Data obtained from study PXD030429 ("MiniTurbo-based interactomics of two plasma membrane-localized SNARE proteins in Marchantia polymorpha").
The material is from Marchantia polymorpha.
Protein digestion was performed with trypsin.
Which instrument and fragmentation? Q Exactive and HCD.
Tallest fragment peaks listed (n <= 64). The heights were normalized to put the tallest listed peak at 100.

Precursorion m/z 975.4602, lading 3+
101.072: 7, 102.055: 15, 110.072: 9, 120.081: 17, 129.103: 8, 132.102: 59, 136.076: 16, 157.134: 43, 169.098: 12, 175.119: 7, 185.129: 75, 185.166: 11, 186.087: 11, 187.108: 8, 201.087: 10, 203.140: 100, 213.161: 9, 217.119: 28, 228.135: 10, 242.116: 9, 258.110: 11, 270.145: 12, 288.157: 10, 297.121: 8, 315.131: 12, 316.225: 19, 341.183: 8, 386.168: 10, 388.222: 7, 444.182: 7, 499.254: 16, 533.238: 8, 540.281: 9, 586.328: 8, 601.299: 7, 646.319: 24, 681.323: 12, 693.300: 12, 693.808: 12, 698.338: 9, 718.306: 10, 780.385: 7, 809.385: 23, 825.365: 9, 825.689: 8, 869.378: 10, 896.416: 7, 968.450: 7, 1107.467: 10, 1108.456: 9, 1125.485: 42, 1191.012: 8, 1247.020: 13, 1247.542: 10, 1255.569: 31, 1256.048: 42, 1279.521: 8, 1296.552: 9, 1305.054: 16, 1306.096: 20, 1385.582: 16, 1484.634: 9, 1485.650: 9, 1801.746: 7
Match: IAEGQFYSNDPGSSSTGMATHIEEVIAL
Assignment confidence: 0.90
Modified residues: none
Calculated monoisotopic mass: 2923.3546 Da
Precursor error: +1.4 ppm
Neutral mass: 2923.359 Da
Cleavage: one end was not made by the enzyme
Order not fixed by the main ion series: I1-A2, G4-Q5, N9-D10, P11-E23, E24-V25
Peak identities:
mz,ion
203.140,y2+
185.129,b2+
132.102,y1+
157.134,a2+
1125.485,b10+
646.319,b6+
809.385,b7+
1306.096,y25++
316.225,y3+
120.081,imm. F
136.076,imm. Y
499.254,b5+
102.055,imm. E
1247.020,b24-NH3++
315.131,internal EGQ
186.087,internal GQ
258.110,internal AEG
185.166,internal VI-CO
201.087,internal AE
386.168,internal AEGQ
1107.467,b10-H2O+
242.116,internal PGS
110.072,imm. H
1296.552,b25-NH3++
213.161,internal VI
1108.456,b10-NH3+
297.121,internal EGQ-H2O
1191.012,b23++
896.416,b8+
101.072,imm. Q